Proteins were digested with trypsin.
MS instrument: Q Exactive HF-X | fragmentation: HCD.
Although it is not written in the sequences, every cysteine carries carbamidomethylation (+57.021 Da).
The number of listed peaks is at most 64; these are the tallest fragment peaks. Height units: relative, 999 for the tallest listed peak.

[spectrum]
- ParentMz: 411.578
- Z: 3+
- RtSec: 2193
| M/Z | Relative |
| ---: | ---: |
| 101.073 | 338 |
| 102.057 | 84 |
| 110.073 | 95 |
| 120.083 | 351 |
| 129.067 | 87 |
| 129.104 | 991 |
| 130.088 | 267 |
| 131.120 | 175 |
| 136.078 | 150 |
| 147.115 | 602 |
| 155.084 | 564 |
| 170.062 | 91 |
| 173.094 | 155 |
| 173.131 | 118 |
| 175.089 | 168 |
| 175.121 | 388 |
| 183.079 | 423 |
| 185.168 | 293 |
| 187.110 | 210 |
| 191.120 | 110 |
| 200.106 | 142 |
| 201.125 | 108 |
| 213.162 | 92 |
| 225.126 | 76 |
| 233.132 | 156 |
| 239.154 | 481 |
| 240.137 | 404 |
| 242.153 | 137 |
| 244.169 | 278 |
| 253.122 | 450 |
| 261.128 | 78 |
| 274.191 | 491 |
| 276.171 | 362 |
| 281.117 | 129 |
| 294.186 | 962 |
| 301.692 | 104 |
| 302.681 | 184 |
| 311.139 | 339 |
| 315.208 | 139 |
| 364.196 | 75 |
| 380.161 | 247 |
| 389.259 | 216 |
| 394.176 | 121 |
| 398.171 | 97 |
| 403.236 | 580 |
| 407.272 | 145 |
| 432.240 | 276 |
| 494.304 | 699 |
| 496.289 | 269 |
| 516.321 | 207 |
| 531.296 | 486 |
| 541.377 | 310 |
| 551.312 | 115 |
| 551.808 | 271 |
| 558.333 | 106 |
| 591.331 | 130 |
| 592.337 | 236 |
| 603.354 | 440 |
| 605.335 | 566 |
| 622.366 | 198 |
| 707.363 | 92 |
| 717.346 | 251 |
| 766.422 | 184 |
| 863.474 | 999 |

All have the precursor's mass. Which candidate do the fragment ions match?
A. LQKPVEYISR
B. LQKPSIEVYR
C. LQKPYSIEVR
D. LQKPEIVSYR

C fits best.

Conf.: near certain
Labelled peaks: 101.073 [Q immonium] | 102.057 [E immonium] | 136.078 [Y immonium] | 175.121 [y1] | 225.126 [b2-NH3] | 242.153 [b2] | 274.191 [y2] | 403.236 [y3] | 432.240 [y7++] | 496.289 [y8++] | 516.321 [y4] | 551.312 [y9-H2O++] | 551.808 [y9-NH3++] | 603.354 [y5] | 766.422 [y6] | 863.474 [y7]